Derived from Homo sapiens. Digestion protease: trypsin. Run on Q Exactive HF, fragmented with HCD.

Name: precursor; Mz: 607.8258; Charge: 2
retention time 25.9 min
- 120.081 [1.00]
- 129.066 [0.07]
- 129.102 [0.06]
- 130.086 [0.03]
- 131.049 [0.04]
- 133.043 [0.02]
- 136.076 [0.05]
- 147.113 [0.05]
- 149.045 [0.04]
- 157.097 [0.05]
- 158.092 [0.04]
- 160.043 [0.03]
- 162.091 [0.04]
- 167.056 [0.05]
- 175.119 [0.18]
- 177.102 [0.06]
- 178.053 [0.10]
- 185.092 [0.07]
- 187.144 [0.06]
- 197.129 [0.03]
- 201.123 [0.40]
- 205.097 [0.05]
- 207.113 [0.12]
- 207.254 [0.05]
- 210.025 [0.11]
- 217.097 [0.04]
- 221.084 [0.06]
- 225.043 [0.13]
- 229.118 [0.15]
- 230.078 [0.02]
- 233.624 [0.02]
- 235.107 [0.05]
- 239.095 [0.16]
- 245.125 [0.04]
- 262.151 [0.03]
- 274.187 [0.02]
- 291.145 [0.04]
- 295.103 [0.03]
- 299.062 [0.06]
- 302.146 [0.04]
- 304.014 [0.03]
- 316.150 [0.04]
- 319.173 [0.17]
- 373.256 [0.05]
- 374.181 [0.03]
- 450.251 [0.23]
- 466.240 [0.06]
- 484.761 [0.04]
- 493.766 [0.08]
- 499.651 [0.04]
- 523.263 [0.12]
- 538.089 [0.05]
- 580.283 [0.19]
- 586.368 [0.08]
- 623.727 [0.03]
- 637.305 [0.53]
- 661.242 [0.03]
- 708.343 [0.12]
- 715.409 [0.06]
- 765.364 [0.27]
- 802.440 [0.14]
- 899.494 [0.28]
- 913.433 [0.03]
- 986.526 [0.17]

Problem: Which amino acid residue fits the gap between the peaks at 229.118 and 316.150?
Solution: That is a gap of 87.032, so it matches serine (S) (residue mass 87.032).

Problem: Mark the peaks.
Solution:
  158.092 y1-NH3
  175.119 y1
  201.123 a2
  229.118 b2
  274.187 y2
  316.150 b3
  373.256 y3
  450.251 y8++
  484.761 y9-H2O++
  493.766 y9++
  586.368 y5
  715.409 y6
  802.440 y7
  899.494 y8
  986.526 y9

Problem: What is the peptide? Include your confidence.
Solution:
1. DISPSENVVVR	very high, 99%

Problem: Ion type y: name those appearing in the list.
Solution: y1, y2, y3, y5, y6, y7, y8 and y9.

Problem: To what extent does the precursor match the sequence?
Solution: The theoretical value, m/z 607.8224, yields a relative error of +5.6 ppm.

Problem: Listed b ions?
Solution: b2 and b3.